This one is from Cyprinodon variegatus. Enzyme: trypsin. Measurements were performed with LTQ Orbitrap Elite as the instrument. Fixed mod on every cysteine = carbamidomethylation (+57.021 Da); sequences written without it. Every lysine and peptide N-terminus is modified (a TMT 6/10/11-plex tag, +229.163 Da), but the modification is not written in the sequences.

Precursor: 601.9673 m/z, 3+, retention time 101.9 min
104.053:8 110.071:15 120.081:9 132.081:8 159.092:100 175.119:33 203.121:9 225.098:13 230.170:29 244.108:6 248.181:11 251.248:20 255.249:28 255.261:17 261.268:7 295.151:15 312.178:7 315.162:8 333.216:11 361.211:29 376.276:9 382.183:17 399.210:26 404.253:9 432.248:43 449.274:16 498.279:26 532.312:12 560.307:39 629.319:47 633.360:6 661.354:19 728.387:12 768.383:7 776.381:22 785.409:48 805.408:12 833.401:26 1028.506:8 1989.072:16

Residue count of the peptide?
Residue count: 14.

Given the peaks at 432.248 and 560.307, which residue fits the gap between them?
Gap of 128.059 observed, consistent with residue mass 128.059 for glutamine (Q).

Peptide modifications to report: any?
No, there is none to report.

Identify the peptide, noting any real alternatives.
MAQESGWGVMVSHR (high, 99%)

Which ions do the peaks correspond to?
imm W 159.09; y7 785.41; y5 629.32; b2 432.25; b3 560.31; y1 175.12; b1 361.21; intact tag 230.17; y3 399.21; b6 833.40; y4 498.28; b5 776.38; y3-NH3 382.18; y2-NH3 295.15; imm H 110.07; internal SH 225.10; a3 532.31; a6 805.41; y6 728.39; a1 333.22; a2 404.25; y9 1028.51; imm M 104.05; y5++ 315.16; y2 312.18; y7-NH3 768.38; internal GW 244.11

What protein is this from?
phosphopyruvate hydratase (A0A3Q2CRX8), residues 359 to 372.

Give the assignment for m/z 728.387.
m/z 728.387 is labelled y6, which refers to the last 6 residues (VMVSHR), charge 1+.

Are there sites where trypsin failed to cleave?
Zero missed sites.

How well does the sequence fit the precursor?
We calculate m/z 601.9659, so the error is +2.3 ppm.